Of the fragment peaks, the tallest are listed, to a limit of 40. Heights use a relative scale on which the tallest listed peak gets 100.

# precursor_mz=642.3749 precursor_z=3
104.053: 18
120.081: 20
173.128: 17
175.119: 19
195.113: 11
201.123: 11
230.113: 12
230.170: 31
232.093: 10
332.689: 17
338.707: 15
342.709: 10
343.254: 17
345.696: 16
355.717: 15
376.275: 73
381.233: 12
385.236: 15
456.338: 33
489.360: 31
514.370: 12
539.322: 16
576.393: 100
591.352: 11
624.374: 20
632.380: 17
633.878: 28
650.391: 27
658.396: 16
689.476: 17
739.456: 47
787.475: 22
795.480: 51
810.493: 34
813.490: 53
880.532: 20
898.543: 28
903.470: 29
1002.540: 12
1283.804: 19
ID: (tmt)-LLPADALVNC(cam)DLLLR
ID confidence: secure, 99%
Alternatives: none
Modified residues: a TMT 6/10/11-plex tag on the N-terminus and carbamidomethylation on C10; Precursor error: +0.5 ppm; Cleavages seen: 8 of 14; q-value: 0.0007
Ions assigned:
104.053: 18 unknown
120.081: 20 unknown
173.128: 17 unknown
175.119: 19 y1
195.113: 11 unknown
201.123: 11 unknown
230.113: 12 unknown
230.170: 31 whole tag
232.093: 10 unknown
332.689: 17 unknown
338.707: 15 unknown
342.709: 10 unknown
343.254: 17 b1
345.696: 16 unknown
355.717: 15 unknown
376.275: 73 unknown
381.233: 12 unknown
385.236: 15 unknown
456.338: 33 b2
489.360: 31 unknown
514.370: 12 y4
539.322: 16 unknown
576.393: 100 unknown
591.352: 11 unknown
624.374: 20 unknown
632.380: 17 unknown
633.878: 28 unknown
650.391: 27 unknown
658.396: 16 unknown
689.476: 17 unknown
739.456: 47 b5
787.475: 22 unknown
795.480: 51 unknown
810.493: 34 b6
813.490: 53 unknown
880.532: 20 unknown
898.543: 28 unknown
903.470: 29 y7
1002.540: 12 y8
1283.804: 19 unknown

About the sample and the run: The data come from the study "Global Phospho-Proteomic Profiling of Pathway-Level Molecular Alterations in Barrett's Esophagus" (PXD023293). The sample under study is from Homo sapiens. Conditions of this sample: material: esophageal biopsy; multiplexed: Barrett's esophagus, paired adjacent normal and non-Barrett's control biopsies. enzyme=trypsin. Instrument = Q Exactive HF-X. Fragment m/z values are singly charged equivalents where a charge could be assigned, and as recorded otherwise.